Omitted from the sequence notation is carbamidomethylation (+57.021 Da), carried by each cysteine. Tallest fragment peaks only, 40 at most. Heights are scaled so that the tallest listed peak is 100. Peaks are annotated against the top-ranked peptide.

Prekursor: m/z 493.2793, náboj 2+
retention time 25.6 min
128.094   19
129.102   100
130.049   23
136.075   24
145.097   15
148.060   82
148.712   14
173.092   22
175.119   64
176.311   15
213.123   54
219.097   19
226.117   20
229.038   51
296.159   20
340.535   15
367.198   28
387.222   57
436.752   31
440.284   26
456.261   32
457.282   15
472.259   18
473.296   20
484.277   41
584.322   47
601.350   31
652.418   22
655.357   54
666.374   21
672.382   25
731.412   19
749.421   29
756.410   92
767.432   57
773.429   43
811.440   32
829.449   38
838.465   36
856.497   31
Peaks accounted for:
175.119: y1 +R
473.296: y4 +AAR
601.350: y5 +Q
672.382: y6 +A
773.429: y7 +T
387.222: y7 2+
436.752: y8 2+ +V
213.123: b2 +[Acetyl]-AV
811.440: b8
456.261: y4-NH3
584.322: y5-NH3
655.357: y6-NH3
756.410: y7-NH3
296.159: b3-H2O
367.198: b4-H2O
484.277: precursor-H2O 2+
145.097: TA-CO internal
173.092: TA internal
Sequence: [Acetyl]-AVTAQAARR, secure, 99%
Modified residues: acetylation on the N-terminus
Formula: C40H72N16O13
Monoisotopic mass: 984.5465 Da
Precursor mass error: -2.5 ppm
Share of listed intensity explained: 51%
Cleavages seen: 6 of 8
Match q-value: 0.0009
Species: Homo sapiens
Precursor neutral mass: 984.544 Da
Stretches of unproven order: A6-R8

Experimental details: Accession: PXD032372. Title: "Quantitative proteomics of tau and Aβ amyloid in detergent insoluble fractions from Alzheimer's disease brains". The biological source of the sample is Homo sapiens. Experimental condition: material: frontal cortex; clinical group: Alzheimer's disease. The proteins underwent Lys-N digestion. The spectra come from Orbitrap Eclipse, and fragmentation was by HCD.